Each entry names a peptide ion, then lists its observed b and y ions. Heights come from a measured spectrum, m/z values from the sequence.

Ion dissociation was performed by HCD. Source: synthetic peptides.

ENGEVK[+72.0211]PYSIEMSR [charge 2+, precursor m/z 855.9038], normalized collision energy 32
> [175.119,21] (y1)
> [244.093,7] (b2)
> [262.151,4] (y2)
> [301.114,14] (b3)
> [393.191,6] (y3)
> [430.157,8] (b4)
> [491.737,2] (y8^2)
> [522.234,5] (y4)
> [529.225,4] (b5)
> [591.795,3] (y9^2)
> [595.290,6] (b10^2)
> [635.318,4] (y5)
> [722.350,7] (y6)
> [729.341,2] (b6)
> [734.361,1] (y12^2)
> [826.394,1] (b7)
> [885.413,6] (y7)
> [982.466,100] (y8)
> [989.457,1] (b8)
> [1076.490,1] (b9)
> [1182.582,22] (y9)
> [1281.651,10] (y10)
> [1410.693,3] (y11)
> [1467.715,2] (y12)

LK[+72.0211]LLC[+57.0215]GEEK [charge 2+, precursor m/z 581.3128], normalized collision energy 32
> [147.113,27] (y1)
> [276.155,20] (y2)
> [314.207,100] (b2)
> [405.198,4] (y3)
> [427.292,23] (b3)
> [462.219,16] (y4)
> [540.376,2] (b4)
> [700.406,1] (b5)
> [735.334,3] (y6)
> [757.428,1] (b6)
> [848.418,4] (y7)
> [886.470,2] (b7)
> [1015.513,1] (b8)
> [1048.534,1] (y8)

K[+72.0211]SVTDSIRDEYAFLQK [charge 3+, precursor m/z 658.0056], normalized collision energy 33
> [147.113,81] (y1)
> [275.171,40] (y2)
> [288.155,45] (b2)
> [387.224,20] (b3)
> [388.255,23] (y3)
> [535.324,14] (y4)
> [585.301,6] (y9^2)
> [602.296,10] (b10^2)
> [603.298,8] (b5)
> [683.828,13] (b11^2)
> [685.359,34] (y11^2)
> [742.873,13] (y12^2)
> [793.396,68] (y13^2)
> [803.415,89] (b7)
> [842.931,54] (y14^2)
> [886.447,100] (y15^2)
> [1203.585,6] (b10)
> [1437.686,19] (b12)
> [1585.786,6] (y13)

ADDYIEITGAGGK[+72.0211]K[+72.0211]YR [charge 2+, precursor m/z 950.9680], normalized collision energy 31
> [175.119,37] (y1)
> [187.071,9] (b2)
> [302.098,69] (b3)
> [338.182,10] (y2)
> [465.162,46] (b4)
> [538.298,14] (y3)
> [541.285,6] (y9^2)
> [578.246,8] (b5)
> [707.288,18] (b6)
> [738.414,6] (y4)
> [795.436,16] (y5)
> [820.372,7] (b7)
> [852.457,48] (y6)
> [921.420,11] (b8)
> [923.495,20] (y7)
> [978.441,7] (b9)
> [980.516,100] (y8)
> [1081.564,98] (y9)
> [1106.500,2] (b11)
> [1163.521,1] (b12)
> [1194.648,47] (y10)
> [1323.690,61] (y11)
> [1436.774,15] (y12)

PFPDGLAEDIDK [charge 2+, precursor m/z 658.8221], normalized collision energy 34
> [147.113,14] (y1)
> [245.128,33] (b2)
> [262.140,14] (y2)
> [375.224,8] (y3)
> [457.208,1] (b4)
> [490.251,14] (y4)
> [536.761,34] (y10^2)
> [610.296,6] (y11^2)
> [619.293,15] (y5)
> [627.314,1] (b6)
> [690.330,26] (y6)
> [803.415,6] (y7)
> [827.393,3] (b8)
> [860.436,38] (y8)
> [942.420,1] (b9)
> [975.463,36] (y9)
> [1055.504,4] (b10)
> [1072.516,100] (y10)
> [1219.584,5] (y11)

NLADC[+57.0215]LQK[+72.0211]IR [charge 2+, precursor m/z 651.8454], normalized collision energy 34
> [175.119,71] (y1)
> [228.134,100] (b2)
> [288.203,36] (y2)
> [299.171,35] (b3)
> [414.198,6] (b4)
> [488.319,47] (y3)
> [574.229,4] (b5)
> [616.378,79] (y4)
> [729.462,57] (y5)

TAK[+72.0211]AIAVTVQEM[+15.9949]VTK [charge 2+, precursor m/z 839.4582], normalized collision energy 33
> [147.113,24] (y1)
> [173.092,8] (b2)
> [248.160,8] (y2)
> [347.229,10] (y3)
> [373.208,100] (b3)
> [444.245,72] (b4)
> [476.244,14] (y8^2)
> [494.264,14] (y4)
> [557.329,13] (b5)
> [623.307,16] (y5)
> [751.365,24] (y6)
> [850.434,15] (y7)
> [951.482,58] (y8)
> [1050.550,46] (y9)
> [1121.587,84] (y10)
> [1234.671,35] (y11)
> [1305.708,40] (y12)

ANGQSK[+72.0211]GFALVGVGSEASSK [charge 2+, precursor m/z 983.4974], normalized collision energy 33
> [147.113,10] (y1)
> [186.087,18] (b2)
> [234.145,10] (y2)
> [243.109,16] (b3)
> [321.177,20] (y3)
> [371.167,5] (b4)
> [392.214,24] (y4)
> [458.199,3] (b5)
> [517.280,1] (y11^2)
> [521.257,9] (y5)
> [608.289,15] (y6)
> [665.310,64] (y7)
> [764.378,15] (y8)
> [821.400,100] (y9)
> [823.413,3] (b17^2)
> [862.405,3] (b8)
> [920.468,49] (y10)
> [933.442,2] (b9)
> [1033.552,31] (y11)
> [1046.526,2] (b10)
> [1104.589,32] (y12)
> [1145.595,3] (b11)
> [1251.658,14] (y13)
> [1308.679,45] (y14)
> [1508.796,10] (y15)
> [1595.828,10] (y16)

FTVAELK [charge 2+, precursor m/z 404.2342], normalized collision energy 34
> [147.113,88] (y1)
> [249.123,32] (b2)
> [260.197,100] (y2)
> [389.239,15] (y3)
> [460.277,81] (y4)
> [559.345,71] (y5)
> [660.393,51] (y6)

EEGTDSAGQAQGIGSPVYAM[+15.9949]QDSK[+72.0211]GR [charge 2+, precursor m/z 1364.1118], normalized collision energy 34
> [175.119,38] (y1)
> [519.289,100] (y4)
> [634.315,35] (y5)
> [909.409,43] (y7)
> [980.447,45] (y8)
> [1143.510,46] (y9)
> [1339.631,44] (y11)
> [1483.685,49] (y13)

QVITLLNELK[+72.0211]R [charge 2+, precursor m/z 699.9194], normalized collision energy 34
> [175.119,38] (y1)
> [228.134,48] (b2)
> [341.218,12] (b3)
> [375.235,9] (y2)
> [442.266,4] (b4)
> [488.319,17] (y3)
> [555.350,2] (b5)
> [617.362,14] (y4)
> [731.405,66] (y5)
> [844.489,89] (y6)
> [957.573,42] (y7)
> [1058.620,100] (y8)
> [1171.704,97] (y9)
> [1270.773,6] (y10)